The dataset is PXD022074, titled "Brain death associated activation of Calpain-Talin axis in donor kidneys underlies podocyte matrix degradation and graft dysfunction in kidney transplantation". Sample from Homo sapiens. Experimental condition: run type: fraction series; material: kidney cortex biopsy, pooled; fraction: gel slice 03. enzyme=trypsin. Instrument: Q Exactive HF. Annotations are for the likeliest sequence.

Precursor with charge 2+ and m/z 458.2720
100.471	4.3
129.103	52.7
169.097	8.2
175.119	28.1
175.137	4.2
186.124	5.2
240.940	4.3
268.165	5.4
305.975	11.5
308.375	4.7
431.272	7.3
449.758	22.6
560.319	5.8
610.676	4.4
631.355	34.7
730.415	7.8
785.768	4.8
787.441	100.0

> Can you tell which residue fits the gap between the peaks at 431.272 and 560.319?
Taking the difference yields 129.047, in agreement with glutamate (E), residue mass 129.043.

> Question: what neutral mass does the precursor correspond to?
Result 914.529 Da; calc: (m/z − 1.00728) × 2.

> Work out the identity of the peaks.
175.119 y1 | 431.272 y3 | 560.319 y4 | 631.355 y5 | 730.415 y6 | 787.441 y7 | 186.124 b2 | 169.097 b2-NH3 | 268.165 b3-NH3 | 449.758 parent-NH3^2+

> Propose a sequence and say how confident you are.
KGVAEQKR (secure)

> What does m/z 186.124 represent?
What appears at m/z 186.124 is b2, namely the first 2 residues (KG), charge 1+.

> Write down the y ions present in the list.
y1, y3, y4, y5, y6 and y7.

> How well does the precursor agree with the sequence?
Calculation gives m/z 458.2722, hence an error of -0.3 ppm.

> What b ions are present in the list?
b2.